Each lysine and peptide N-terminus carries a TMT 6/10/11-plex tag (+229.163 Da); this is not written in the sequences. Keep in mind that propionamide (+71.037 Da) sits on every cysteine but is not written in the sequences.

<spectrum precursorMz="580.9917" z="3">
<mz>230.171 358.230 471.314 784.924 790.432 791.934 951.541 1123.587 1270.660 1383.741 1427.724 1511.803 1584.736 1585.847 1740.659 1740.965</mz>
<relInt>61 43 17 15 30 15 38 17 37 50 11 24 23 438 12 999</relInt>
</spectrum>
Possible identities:
1. GALM[Oxidation]SSFSPEKL, 90%
Mods: oxidation on M4
Theoretical neutral mass: 1739.9534 Da
Cleavages seen: 2 of 11
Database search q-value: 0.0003
Taxon: Mus musculus
Observed mass: 1739.953 Da
Peaks accounted for: precursor = 1740.965; cleaved tag = 230.171; y10 = 1383.741; b2 = 358.230; y9 = 1270.660; b3 = 471.314

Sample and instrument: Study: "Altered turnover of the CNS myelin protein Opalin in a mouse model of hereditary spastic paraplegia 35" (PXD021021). The sample material stems from Mus musculus. Cleavage enzyme: trypsin. Instrument | LTQ Orbitrap Velos. Peaks come from MaxQuant's processed lists, in which most multiply charged fragments are given as 1+.